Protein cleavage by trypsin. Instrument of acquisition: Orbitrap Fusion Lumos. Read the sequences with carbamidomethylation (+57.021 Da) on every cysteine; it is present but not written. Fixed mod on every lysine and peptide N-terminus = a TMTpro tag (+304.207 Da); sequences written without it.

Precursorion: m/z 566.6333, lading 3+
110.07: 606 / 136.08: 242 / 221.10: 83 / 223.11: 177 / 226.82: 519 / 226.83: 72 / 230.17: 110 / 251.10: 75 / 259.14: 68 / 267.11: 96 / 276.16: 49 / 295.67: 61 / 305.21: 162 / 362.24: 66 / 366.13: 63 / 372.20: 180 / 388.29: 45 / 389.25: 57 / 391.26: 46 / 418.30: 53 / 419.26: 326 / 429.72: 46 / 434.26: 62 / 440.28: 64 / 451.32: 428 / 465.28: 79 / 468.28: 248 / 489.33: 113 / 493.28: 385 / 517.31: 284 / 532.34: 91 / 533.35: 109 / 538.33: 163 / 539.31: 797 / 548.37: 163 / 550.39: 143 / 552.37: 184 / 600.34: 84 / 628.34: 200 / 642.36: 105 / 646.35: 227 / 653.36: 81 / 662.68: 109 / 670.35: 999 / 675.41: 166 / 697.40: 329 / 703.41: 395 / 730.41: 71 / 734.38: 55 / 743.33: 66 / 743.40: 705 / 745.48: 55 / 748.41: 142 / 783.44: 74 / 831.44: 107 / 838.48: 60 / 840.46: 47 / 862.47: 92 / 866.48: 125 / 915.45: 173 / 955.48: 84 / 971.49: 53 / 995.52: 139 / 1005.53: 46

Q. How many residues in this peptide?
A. Peptide length = 13 residues.

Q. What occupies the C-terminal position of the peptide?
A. The residue is arginine (R).

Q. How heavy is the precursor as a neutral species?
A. 1696.878 Da, the result of (m/z minus 1.00728) times 3.

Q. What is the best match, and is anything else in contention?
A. YAMIGDPT[Formyl]GALTR
ID confidence: 90%

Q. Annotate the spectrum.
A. 670.35 is b_3, 539.31 is b_2, 743.40 is y_7, 517.31 is y_5, 468.28 is b_1, 136.08 is immonium Y, 646.35 is y_6, 628.34 is y_6-H2O, 372.20 is y_7^2, 915.45 is y_9, 305.21 is whole tag, 642.36 is a_3, 955.48 is b_6, 783.44 is b_4, 259.14 is y_2-NH3, 440.28 is a_1, 389.25 is y_3, 276.16 is y_2, 840.46 is b_5, 429.72 is y_8^2

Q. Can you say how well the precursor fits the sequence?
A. A theoretical m/z of 566.6332 puts the error at +0.1 ppm.

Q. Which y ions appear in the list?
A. y2, y3, y5, y6, y7, y8 and y9.

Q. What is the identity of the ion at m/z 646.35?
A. m/z 646.35 is assigned as y_6, that is, the last 6 residues (TGALTR), charge 1+.

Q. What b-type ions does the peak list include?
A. b1, b2, b3, b4, b5 and b6.